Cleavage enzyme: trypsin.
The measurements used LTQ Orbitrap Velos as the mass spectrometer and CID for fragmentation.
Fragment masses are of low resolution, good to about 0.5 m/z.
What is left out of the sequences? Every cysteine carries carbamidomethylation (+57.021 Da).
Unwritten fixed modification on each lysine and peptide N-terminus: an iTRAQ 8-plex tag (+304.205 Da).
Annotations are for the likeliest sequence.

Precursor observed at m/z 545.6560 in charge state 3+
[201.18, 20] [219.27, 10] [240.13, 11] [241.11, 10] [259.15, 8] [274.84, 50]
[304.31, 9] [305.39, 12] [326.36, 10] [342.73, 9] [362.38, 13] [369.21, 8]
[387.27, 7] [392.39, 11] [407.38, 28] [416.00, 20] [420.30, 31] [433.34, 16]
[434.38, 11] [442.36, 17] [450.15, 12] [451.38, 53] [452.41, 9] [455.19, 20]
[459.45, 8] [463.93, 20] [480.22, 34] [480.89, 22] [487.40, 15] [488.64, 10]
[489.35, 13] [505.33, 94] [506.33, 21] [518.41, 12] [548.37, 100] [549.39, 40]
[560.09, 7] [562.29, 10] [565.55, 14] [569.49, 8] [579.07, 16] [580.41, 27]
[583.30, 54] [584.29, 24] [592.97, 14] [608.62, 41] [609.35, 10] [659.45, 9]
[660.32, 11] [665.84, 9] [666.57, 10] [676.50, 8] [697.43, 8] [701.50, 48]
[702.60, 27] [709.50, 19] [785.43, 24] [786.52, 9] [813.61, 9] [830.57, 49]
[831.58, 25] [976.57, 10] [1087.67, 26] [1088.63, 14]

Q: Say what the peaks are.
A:
- y1 +K, 451.38
- y2 +P, 548.37
- y2^2, 274.84
- y3 +Q, 676.50
- b1 +S, 392.39
- b2 +L, 505.33
- b4 +PV, 701.50
- b5 +E, 830.57
- b5^2, 416.00
- b6^2 +E, 480.22
- b7 +Q, 1087.67
- b8^2 +P, 592.97
- y1-18, 433.34
- y3-17, 659.45
- b2-18, 487.40
- y1 M+1, 452.41
- b2 M+1, 506.33
- y2 M+1, 549.39
- b4 M+1, 702.60
- b5 M+1, 831.58
- b7 M+1, 1088.63

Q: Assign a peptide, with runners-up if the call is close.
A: SLPVEEQPK
Probability: 99%

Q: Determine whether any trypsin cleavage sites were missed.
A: No missed cleavages.

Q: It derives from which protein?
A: Pre-mRNA-processing-splicing factor 8 (Prpf8, G3V6H2, Rattus norvegicus), residues 1851 to 1859.